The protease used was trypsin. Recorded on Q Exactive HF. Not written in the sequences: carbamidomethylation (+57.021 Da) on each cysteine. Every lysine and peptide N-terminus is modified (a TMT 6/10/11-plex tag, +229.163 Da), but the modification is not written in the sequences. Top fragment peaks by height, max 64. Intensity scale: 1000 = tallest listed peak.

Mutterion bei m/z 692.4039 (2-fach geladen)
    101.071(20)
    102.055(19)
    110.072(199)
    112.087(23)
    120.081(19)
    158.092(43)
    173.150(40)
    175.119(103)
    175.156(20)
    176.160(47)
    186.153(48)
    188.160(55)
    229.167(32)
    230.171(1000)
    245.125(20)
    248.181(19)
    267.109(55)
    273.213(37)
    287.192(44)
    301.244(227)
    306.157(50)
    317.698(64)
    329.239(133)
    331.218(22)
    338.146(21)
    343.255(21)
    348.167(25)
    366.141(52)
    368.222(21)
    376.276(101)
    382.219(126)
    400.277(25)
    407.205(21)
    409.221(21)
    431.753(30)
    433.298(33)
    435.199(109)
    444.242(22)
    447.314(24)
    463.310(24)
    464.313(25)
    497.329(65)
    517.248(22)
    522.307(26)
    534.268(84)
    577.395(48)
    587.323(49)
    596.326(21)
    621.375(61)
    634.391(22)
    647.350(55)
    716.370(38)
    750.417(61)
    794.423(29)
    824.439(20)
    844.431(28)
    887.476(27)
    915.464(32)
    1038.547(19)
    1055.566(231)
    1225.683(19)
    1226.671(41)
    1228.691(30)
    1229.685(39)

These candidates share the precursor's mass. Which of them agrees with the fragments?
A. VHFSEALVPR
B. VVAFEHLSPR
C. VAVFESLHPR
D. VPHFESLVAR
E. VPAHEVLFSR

E - VPAHEVLFSR.

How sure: 0.99
Annotation: imm E (102.055); imm H (110.072); imm R-NH3 (112.087); imm F (120.081); y1-NH3 (158.092); y1 (175.119); tag ion (230.171); y2-NH3 (245.125); a1 (301.244); internal PAH (306.157); b1 (329.239); internal AHE (338.146); b5^2 (382.219); y3 (409.221); b6^2 (431.753); internal PAHE (435.199); y7^2 (444.242); b3 (497.329); y4 (522.307); internal PAHEV (534.268); y5 (621.375); b4 (634.391); internal PAHEVL (647.350); y6 (750.417); y7 (887.476); y9-NH3 (1038.547); y9 (1055.566)